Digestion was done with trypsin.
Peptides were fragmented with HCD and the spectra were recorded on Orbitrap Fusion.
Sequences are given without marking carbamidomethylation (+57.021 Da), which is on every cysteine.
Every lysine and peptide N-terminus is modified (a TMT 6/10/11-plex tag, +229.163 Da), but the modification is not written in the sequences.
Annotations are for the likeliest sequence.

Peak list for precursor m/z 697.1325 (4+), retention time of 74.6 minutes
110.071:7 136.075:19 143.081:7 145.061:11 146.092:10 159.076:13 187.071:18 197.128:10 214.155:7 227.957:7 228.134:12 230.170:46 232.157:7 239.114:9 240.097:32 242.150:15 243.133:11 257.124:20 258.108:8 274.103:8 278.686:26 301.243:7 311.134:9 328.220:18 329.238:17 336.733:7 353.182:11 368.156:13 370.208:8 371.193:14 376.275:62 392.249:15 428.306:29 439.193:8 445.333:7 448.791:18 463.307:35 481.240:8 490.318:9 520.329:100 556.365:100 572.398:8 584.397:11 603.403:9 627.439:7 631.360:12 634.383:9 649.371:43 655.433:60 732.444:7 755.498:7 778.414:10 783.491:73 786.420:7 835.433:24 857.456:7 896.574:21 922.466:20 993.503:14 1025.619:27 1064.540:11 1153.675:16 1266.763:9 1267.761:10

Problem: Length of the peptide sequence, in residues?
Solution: A total of 22 residues.

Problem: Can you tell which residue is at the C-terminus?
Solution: The residue is lysine (K).

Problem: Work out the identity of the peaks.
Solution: y1 +K 376.275 | y2 +S 463.307 | y2++ 232.157 | y3 +G 520.329 | y4 +E 649.371 | y5 +E 778.414 | y6 +G 835.433 | y7 +S 922.466 | y8 +A 993.503 | y9 +A 1064.540 | b1 +V 329.238 | b2 +V 428.306 | b3 +Q 556.365 | b4 +V 655.433 | b5 +Q 783.491 | b6 +L 896.574 | b7 +E 1025.619 | b8 +Q 1153.675 | b9 +L 1266.763 | y4-H2O 631.360 | a1 301.243 | a4 627.439 | a5 755.498 | internal-AA 143.081 | internal-SG 145.061 | internal-AS 159.076 | internal-GE 187.071 | internal-QL-CO 214.155 | internal-VQ 228.134 | internal-EQ-H2O 240.097 | internal-QL 242.150 | internal-LE 243.133 | internal-QQ 257.124 | internal-EQ 258.108 | internal-SGE 274.103 | internal-QLE-H2O 353.182 | internal-QLQ 370.208 | internal-QLE 371.193 | tag ion 230.170 | b9 iso1 1267.761

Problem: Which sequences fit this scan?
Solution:
1. VVQVQLEQLQQQAAASGEEGSK, 99%

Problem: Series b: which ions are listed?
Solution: b1, b2, b3, b4, b5, b6, b7, b8 and b9.

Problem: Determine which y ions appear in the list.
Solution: y1, y2, y3, y4, y5, y6, y7, y8 and y9.

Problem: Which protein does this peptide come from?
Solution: Restin homolog (CLIP-190, Q9VJE5), residues 833 to 854.